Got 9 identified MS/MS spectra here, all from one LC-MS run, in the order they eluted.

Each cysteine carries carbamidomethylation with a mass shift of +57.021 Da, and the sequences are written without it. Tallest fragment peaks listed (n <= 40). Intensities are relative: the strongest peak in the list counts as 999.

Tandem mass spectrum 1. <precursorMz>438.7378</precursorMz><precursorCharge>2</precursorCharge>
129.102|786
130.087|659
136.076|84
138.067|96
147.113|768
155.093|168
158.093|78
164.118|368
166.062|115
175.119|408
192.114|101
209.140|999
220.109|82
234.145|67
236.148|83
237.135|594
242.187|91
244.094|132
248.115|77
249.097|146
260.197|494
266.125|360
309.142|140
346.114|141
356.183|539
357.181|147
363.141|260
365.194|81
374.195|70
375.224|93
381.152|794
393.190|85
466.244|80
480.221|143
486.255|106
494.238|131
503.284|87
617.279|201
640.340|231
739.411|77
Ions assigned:
147.113 y1 +K
260.197 y2 +L
375.224 y3 +D
503.284 y4 +Q
640.340 y5 +H
739.411 y6 +V
237.135 b2 +HV
374.195 b3 +H
617.279 b5 +QD
309.142 b5 2+
129.102 y1-H2O
130.087 y1-NH3
242.187 y2-H2O
486.255 y4-NH3
356.183 b3-H2O
209.140 a2
244.094 int. QD
266.125 int. HQ
365.194 int. VHQ
381.152 int. HQD
480.221 int. VHQD
494.238 int. HQDL
ID: HVHQDLK - secure
Modified residues: none | Chemical formula: C38H61N13O11 | Neutral mass: 875.461 Da

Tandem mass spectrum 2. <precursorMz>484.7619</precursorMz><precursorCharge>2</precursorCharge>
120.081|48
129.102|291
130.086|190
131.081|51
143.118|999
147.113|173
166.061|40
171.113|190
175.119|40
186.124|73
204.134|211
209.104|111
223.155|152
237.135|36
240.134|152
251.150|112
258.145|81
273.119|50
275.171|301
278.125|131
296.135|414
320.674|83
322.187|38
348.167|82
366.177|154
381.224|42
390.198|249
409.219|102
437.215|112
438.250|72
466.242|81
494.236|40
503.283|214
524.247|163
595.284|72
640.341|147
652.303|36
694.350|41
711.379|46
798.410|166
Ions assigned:
147.113 y1 +K
275.171 y2 +Q
209.104 b2 +HA
409.219 b4 +VT
524.247 b5 +D
595.284 b6 +A
694.350 b7 +V
129.102 y1-H2O
130.086 y1-NH3
258.145 y2-NH3
381.224 a4
ID: HAVTDAVQK - secure
Modified residues: none | Chemical formula: C41H69N13O14 | Neutral mass: 967.509 Da

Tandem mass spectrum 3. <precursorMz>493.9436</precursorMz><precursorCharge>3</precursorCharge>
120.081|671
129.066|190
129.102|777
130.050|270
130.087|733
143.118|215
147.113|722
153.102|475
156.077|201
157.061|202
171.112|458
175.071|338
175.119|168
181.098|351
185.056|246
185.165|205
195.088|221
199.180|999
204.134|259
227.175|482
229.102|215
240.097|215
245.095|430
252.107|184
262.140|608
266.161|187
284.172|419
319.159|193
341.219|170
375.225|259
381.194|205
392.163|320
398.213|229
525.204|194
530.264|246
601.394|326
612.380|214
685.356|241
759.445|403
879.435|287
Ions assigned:
147.113 y1 +K
262.140 y2 +D
375.225 y3 +L
601.394 y5 +IL
171.112 b2 +LG
879.435 b9
129.102 y1-H2O
130.087 y1-NH3
153.102 b2-H2O
143.118 a2
ID: LGAENSGHIILLDK - probable
Modified residues: none | Chemical formula: C65H110N18O21 | Neutral mass: 1478.809 Da

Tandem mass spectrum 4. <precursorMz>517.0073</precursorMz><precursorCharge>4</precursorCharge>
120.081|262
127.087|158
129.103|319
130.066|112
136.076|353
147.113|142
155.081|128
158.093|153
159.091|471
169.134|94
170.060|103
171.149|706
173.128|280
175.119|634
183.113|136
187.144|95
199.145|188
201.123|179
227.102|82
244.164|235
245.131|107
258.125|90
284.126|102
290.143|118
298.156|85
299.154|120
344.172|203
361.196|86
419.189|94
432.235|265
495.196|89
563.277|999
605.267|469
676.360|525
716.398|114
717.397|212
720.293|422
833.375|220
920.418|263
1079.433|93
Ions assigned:
175.119 y1 +R
361.196 y2 +W
432.235 y3 +A
563.277 y4 +M
676.360 y5 +I
199.145 b2 +VV
158.093 y1-NH3
344.172 y2-NH3
171.149 a2
127.087 int. GP-CO
155.081 int. GP
227.102 int. PE
245.131 int. IM
258.125 int. AW
284.126 int. GPE
495.196 int. HENN
136.076 imm. Y
159.091 imm. W
ID: VVGPEYHHENNIIMAWR - probable
Modified residues: none | Chemical formula: C93H137N27O25S | Neutral mass: 2064.000 Da

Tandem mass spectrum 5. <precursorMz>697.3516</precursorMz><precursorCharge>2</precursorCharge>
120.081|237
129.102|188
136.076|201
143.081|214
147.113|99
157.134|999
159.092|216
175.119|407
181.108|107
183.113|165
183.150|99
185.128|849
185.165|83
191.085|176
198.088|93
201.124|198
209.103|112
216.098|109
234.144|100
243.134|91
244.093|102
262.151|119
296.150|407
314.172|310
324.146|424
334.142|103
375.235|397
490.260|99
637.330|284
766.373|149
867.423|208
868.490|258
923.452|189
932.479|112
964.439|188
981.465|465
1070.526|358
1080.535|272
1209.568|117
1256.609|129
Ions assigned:
175.119 y1 +R
262.151 y2 +S
375.235 y3 +L
490.260 y4 +D
637.330 y5 +F
766.373 y6 +E
867.423 y7 +T
981.465 y8 +N
1080.535 y9 +V
1209.568 y10 +E
185.128 b2 +AL
314.172 b3 +E
964.439 y8-NH3
157.134 a2
183.113 int. LS-H2O
198.088 int. NT-H2O
201.124 int. LS
216.098 int. NT
243.134 int. LE
120.081 imm. F
ID: ALEVNTEFDLSR - secure
Modified residues: none | Chemical formula: C60H96N16O22 | Neutral mass: 1392.689 Da

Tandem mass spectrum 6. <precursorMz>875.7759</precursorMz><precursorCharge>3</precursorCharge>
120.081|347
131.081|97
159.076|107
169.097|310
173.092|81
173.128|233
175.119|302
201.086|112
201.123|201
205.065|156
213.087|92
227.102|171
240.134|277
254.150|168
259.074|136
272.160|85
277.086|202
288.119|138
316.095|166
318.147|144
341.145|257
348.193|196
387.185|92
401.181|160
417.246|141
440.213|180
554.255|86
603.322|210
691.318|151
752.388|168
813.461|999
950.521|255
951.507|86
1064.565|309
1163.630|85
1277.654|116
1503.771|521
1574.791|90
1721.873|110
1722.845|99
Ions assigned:
175.119 y1 +R
417.246 y3 +IE
603.322 y4 +W
813.461 y6 +PL
950.521 y7 +H
1064.565 y8 +N
1163.630 y9 +V
1503.771 y12 +PEN
752.388 y12 2+
1574.791 y13 +A
1721.873 y14 +F
387.185 b4
169.097 b2-H2O
240.134 b3-H2O
131.081 int. SA-CO
159.076 int. SA
173.092 int. AE-CO
173.128 int. TV-CO
201.086 int. AE
201.123 int. TV
205.065 int. M[+15.9949]G
227.102 int. PE
254.150 int. GLT-H2O
259.074 int. EM[+15.9949]-H2O
272.160 int. GLT
277.086 int. EM[+15.9949]
288.119 int. SAE
318.147 int. M[+15.9949]GL
341.145 int. PEN
348.193 int. TVF
440.213 int. PENV
554.255 int. PENVN
691.318 int. PENVNH
120.081 imm. F
ID: VSAEM[+15.9949]GLTVFAPENVNHPLWIER - secure
Modified residues: oxidation on M5 | Chemical formula: C118H181N31O35S | Neutral mass: 2624.306 Da

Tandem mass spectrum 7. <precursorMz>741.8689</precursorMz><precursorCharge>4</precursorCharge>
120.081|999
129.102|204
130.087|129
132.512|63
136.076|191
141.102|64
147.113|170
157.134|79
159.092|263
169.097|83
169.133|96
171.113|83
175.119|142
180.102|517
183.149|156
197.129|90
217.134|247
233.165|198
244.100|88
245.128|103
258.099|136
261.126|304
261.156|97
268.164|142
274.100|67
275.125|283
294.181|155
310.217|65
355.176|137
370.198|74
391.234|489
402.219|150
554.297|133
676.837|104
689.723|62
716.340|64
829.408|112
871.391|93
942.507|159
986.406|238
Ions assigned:
147.113 y1 +K
294.181 y2 +F
391.234 y3 +P
554.297 y4 +Y
871.391 y7 +DSD
986.406 y8 +D
275.125 b2 +HH
716.340 b6
942.507 b8 +LI
676.837 b12 2+
129.102 y1-H2O
130.087 y1-NH3
370.198 b3-H2O
171.113 int. IG
217.134 int. PF-CO
245.128 int. PF
268.164 int. PIG
120.081 imm. F
136.076 imm. Y
ID: HHLDNVLIHSGEPIGVFLDDSDYPFK - probable
Modified residues: none | Chemical formula: C136H198N34O41 | Neutral mass: 2963.446 Da

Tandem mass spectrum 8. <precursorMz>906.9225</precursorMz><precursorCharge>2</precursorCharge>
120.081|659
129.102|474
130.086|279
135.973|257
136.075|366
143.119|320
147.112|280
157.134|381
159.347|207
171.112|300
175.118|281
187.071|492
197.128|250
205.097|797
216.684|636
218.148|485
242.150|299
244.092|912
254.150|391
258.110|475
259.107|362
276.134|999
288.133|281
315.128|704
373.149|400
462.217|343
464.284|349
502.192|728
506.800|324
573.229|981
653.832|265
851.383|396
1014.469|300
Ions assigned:
147.112 y1 +K
218.148 y2 +A
462.217 y4 +DE
851.383 y8
259.107 b2 +[-17.0265]-QF
373.149 b4 +GG
502.192 b5 +E
573.229 b6 +A
129.102 y1-H2O
130.086 y1-NH3
288.133 a3
244.092 int. GGE
315.128 int. GGEA
120.081 imm. F
136.075 imm. Y
ID: [-17.0265]-QFGGEALLYGANFDEAK - secure
Modified residues: cyclisation to pyroglutamate on the N-terminus | Chemical formula: C83H117N19O27 | Neutral mass: 1811.830 Da

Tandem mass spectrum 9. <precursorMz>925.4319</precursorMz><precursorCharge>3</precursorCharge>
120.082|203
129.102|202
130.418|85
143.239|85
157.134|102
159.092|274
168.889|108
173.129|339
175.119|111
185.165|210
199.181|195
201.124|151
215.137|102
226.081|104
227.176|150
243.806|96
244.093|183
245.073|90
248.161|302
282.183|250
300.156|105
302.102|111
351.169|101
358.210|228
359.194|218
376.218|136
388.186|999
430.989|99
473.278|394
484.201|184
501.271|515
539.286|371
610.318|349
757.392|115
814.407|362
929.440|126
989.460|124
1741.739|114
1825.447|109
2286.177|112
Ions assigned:
248.161 y2 +TK
376.218 y3 +Q
539.286 y4 +Y
610.318 y5 +A
757.392 y6 +F
814.407 y7 +G
929.440 y8 +D
388.186 b3 +[-17.0265]-QYL
501.271 b4 +I
129.102 y1-H2O
358.210 y3-H2O
359.194 y3-NH3
473.278 a4
173.129 int. SI-CO
199.181 int. LI-CO
201.124 int. SI
226.081 int. NE-H2O
227.176 int. LI
244.093 int. NE
120.082 imm. F
159.092 imm. W
ID: [-17.0265]-QYLIVSIEDGLNESDWDGFAYQTK - probable
Modified residues: cyclisation to pyroglutamate on the N-terminus | Chemical formula: C126H180N28O43 | Neutral mass: 2773.274 Da

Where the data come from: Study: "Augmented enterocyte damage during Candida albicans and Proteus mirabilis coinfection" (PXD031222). Organisms in this study: Candida albicans and Proteus mirabilis HI4320. Sample details: strain: HI4320; medium: KBM cell culture medium; treatment: none (unconditioned medium); time: 5 h. Digestion was done with trypsin. Note that the instrument was Q Exactive HF.